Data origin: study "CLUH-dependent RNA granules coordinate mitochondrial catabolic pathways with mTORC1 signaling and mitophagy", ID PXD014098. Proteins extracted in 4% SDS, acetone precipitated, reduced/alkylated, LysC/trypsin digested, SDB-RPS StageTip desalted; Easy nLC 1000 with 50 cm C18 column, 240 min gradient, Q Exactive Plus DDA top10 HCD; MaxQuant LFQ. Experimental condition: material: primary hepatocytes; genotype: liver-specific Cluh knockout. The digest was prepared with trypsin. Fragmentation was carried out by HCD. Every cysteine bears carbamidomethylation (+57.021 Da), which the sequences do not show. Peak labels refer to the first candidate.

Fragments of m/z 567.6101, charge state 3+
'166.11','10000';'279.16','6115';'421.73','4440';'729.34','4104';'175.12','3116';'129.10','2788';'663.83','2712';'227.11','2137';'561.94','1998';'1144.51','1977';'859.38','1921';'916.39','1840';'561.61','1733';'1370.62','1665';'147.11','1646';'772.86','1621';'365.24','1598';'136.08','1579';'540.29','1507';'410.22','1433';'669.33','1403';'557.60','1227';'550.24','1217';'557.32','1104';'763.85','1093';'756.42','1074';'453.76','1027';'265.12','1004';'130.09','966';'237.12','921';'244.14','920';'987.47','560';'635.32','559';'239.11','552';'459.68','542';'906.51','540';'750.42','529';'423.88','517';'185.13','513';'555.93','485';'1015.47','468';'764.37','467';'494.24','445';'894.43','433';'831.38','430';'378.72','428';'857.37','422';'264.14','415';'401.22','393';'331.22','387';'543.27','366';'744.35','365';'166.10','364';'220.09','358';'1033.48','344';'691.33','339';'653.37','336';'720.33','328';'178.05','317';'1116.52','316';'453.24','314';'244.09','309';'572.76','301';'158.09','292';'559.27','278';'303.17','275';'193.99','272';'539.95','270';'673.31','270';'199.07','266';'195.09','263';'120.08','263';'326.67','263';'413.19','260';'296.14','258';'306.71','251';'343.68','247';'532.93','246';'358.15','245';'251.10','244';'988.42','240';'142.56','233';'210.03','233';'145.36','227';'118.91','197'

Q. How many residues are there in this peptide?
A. 16 residues long.

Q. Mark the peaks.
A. y1-NH3 (158.09); y2^2 (166.11); y1 (175.12); b2-NH3 (227.11); int(GGE) (244.09); b2 (244.14); y4^2 (279.16); y2 (331.22); y5^2 (343.68); b3-NH3 (358.15); y7^2 (421.73); y4-NH3 (540.29); y10^2 (543.27); y4 (557.32); prec-H2O^3 (561.61); prec-NH3^3 (561.94); b12^2 (572.76); y12^2 (635.32); y13^2 (663.83); y5-NH3 (669.33); b7 (673.31); y14-H2O^2 (720.33); y14^2 (729.34); b15^2 (763.85); a9 (831.38); b9 (859.38); b10 (916.39); a11 (987.47); b11 (1015.47); a12 (1116.52); b12 (1144.51); b14 (1370.62)

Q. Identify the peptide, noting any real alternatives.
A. SRMGPSGGEGVEPERR
Posterior probability: 99%
Could also be: n/a

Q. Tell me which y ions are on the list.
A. y1, y2, y4, y5, y7, y10, y12, y13 and y14.

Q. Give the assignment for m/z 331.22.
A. You are looking at y2 at m/z 331.22, which corresponds to the last 2 residues (RR), charge 1+.

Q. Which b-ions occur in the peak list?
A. b2, b7, b9, b10, b11, b12, b14 and b15.

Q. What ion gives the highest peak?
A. You are looking at y2^2 at m/z 166.11, which corresponds to the last 2 residues (RR), charge 2+.